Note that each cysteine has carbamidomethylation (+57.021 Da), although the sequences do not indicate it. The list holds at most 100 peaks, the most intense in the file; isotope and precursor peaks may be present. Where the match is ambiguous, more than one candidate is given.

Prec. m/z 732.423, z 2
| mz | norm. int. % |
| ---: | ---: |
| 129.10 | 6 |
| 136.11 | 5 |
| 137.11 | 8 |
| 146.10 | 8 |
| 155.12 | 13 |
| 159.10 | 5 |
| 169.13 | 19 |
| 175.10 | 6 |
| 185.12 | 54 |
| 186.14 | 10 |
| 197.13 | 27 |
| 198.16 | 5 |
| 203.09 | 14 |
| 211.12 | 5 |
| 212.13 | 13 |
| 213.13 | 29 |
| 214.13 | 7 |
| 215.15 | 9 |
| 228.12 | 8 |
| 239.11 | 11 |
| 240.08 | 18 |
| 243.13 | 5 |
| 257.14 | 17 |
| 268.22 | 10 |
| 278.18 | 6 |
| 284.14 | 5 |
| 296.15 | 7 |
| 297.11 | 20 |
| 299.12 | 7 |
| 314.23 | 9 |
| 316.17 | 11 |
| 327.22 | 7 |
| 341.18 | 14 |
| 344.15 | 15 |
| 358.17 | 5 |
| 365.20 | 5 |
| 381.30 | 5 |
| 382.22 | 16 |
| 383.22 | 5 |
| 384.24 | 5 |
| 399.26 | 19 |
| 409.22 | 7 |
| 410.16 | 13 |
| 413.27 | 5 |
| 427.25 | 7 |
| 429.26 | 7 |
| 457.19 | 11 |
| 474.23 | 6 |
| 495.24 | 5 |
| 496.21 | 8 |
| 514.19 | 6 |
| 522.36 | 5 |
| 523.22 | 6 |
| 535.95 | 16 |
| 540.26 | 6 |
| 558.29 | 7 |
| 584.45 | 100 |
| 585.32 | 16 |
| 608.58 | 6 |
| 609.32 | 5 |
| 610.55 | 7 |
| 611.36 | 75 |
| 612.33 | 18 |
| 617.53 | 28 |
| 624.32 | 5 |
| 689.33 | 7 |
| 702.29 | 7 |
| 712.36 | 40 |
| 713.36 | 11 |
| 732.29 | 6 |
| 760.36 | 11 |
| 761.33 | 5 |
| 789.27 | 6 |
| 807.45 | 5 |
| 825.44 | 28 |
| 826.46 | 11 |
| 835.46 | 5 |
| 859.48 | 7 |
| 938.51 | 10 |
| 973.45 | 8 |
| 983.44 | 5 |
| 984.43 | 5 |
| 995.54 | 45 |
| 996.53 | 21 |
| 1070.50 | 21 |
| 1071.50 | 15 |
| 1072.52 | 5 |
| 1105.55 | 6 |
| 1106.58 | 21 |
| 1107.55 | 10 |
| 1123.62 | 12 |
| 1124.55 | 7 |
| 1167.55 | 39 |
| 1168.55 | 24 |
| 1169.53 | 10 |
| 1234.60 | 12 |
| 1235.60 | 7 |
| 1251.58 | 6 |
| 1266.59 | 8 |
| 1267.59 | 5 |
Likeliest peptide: LVQQGLLTPDMLK[Label:13C(6)15N(2)] [0.99]
Modifications: a heavy SILAC label on K13; Molecular formula: C59[13C]6H114N14[15N]2O19S; Matched intensity: 42%; Backbone bonds with an ion: 11 of 12; Organism: Homo sapiens; Order not fixed by the main ion series: L1-V2
Assignments:
611.36	y5
185.12	a2
995.54	y9
712.36	y6
213.13	b2
825.44	y7
996.53	y9 isotope
1106.58	y10-NH3
399.26	y3
612.33	y5 isotope
382.22	y3-NH3
341.18	b3
155.12	y1
1234.60	y11-NH3
1123.62	y10
713.36	y6 isotope
826.46	y7 isotope
938.51	y8
268.22	y2
1107.55	y10-NH3 isotope
496.21	y4-H2O
137.11	y1-H2O
1124.55	y10 isotope
1235.60	y11-NH3 isotope
514.19	y4
1105.55	y10-H2O
1251.58	y11
835.46	b8-H2O
383.22	y3-NH3 isotope
381.30	y3-H2O
413.27	y7++
807.45	y7-H2O

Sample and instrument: Organism(s): Homo sapiens. MS/MS acquired on Orbitrap Fusion. Fragment tolerance: 0.5 m/z.